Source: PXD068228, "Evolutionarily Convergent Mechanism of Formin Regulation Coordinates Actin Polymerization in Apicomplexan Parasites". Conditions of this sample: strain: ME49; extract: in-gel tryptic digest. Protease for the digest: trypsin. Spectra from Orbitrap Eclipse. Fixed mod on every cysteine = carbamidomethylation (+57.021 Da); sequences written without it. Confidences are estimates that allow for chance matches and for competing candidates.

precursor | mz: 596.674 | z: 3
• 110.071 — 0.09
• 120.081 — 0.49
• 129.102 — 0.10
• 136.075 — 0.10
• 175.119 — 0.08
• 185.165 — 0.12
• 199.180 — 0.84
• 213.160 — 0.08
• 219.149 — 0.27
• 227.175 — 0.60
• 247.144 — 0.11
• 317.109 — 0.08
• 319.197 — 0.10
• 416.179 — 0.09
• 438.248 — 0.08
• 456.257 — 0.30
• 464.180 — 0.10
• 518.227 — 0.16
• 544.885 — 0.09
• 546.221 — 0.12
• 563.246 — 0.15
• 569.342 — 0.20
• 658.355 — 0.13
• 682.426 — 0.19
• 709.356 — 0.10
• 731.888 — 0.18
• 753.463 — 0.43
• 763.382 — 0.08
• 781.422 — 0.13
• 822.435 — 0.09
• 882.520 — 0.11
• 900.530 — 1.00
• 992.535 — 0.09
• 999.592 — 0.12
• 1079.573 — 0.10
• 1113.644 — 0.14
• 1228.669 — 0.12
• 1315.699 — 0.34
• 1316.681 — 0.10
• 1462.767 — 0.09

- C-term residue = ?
  It is lysine (K).

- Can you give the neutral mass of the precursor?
  1787.000 Da, from (m/z − 1.00728) × 3.

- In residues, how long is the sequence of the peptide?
  Its length is 16 residues.

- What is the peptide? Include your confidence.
  ILVFSDNVFALLHTAK (99%)

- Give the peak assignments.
  319.197: y(3) +TAK
456.257: y(4) +H
569.342: y(5) +L
682.426: y(6) +L
753.463: y(7) +A
900.530: y(8) +F
999.592: y(9) +V
1113.644: y(10) +N
1228.669: y(11) +D
1315.699: y(12) +S
658.355: y(12)(2+)
1462.767: y(13) +F
731.888: y(13)(2+)
781.422: y(14)(2+) +V
227.175: b(2) +IL
129.102: y(1)-18
438.248: y(4)-18
882.520: y(8)-18
199.180: a(2)
185.165: int LV-28
213.160: int LV
219.149: int VF-28
247.144: int VF
317.109: int SDN
416.179: int SDNV
464.180: int FSDN
110.071: Imm-H
120.081: Imm-F

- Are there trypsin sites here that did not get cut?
  Zero.

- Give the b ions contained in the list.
  b2.